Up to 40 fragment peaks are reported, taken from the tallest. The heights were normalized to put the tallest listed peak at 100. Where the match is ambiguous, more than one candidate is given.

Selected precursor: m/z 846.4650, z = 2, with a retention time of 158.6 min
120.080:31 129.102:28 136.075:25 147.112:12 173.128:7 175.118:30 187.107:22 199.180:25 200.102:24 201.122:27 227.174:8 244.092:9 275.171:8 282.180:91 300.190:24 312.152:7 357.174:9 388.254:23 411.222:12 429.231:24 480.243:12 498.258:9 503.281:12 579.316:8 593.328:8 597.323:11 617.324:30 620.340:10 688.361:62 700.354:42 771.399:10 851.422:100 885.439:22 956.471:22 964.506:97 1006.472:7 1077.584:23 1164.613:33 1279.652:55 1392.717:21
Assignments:
- y1-H2O, 129.10
- imm(Y), 136.08
- y1, 147.11
- int(SI-CO), 173.13
- b2, 187.11
- int(II-CO), 199.18
- int(SI), 201.12
- int(II), 227.17
- int(DQ), 244.09
- b3-H2O, 282.18
- b3, 300.19
- int(DQL), 357.17
- y3, 388.25
- int(SIID), 429.23
- y4, 503.28
- b6-H2O, 597.32
- y5, 617.32
- y6, 688.36
- y7, 851.42
- y8, 964.51
- y9, 1077.58
- y10, 1164.61
- y11, 1279.65
- y12, 1392.72
Suggested sequence: VSIIDSILYANDQLK
Probability correct: 99%
PTMs: none | Elemental formula: C76H126N18O25 | Calculated mass: 1690.9142 Da | Mass error: +0.8 ppm | Explained intensity: 75% | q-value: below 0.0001 | Taxon: Saccharomyces cerevisiae | Measured neutral mass: 1690.915 Da

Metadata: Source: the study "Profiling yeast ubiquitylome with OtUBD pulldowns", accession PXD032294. Source species: Saccharomyces cerevisiae. Conditions of this sample: material: whole cell lysate, affinity pulldown eluate; medium: YPD; time: mid-exponential phase. The protease here was trypsin. The instrument in this experiment was Q Exactive.